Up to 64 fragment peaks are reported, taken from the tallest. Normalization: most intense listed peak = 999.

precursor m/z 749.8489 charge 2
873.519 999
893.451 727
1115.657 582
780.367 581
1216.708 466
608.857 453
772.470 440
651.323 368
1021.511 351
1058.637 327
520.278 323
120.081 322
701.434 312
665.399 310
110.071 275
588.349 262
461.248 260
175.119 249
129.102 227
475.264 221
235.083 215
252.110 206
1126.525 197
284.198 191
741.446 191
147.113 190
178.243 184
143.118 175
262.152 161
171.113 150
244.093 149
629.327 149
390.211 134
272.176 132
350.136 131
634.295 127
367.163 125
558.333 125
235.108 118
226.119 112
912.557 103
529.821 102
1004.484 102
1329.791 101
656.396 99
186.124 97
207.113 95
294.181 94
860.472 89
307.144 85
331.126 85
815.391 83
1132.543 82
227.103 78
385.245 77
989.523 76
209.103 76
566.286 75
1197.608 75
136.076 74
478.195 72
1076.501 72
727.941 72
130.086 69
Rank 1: FSDQQLEW(kyn)AQSR
Estimated confidence: very likely, 90%
Lower-ranked matches: none
Chemical formula: C64H95N19O23; Monoisotopic mass: 1497.6848 Da; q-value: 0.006; Residues the ladder does not order: F1-S2
Matched peaks: 175.119 = y1, 262.152 = y2, 390.211 = y3, 461.248 = y4, 651.323 = y5, 780.367 = y6, 893.451 = y7, 1021.511 = y8, 235.108 = b2, 350.136 = b3, 478.195 = b4, 634.295 = y5-17, 1004.484 = y8-17, 1132.543 = y9-17, 566.286 = y9-18^2+, 207.113 = a2, 331.126 = internal-SDQ, 120.081 = immonium F

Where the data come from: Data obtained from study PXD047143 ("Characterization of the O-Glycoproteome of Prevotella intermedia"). The sample material stems from Prevotella intermedia ATCC 25611 = DSM 20706. Sample details: strain: ATCC 25611. Proteins were proteolysed with trypsin. Acquisition: HCD on Orbitrap Fusion Lumos.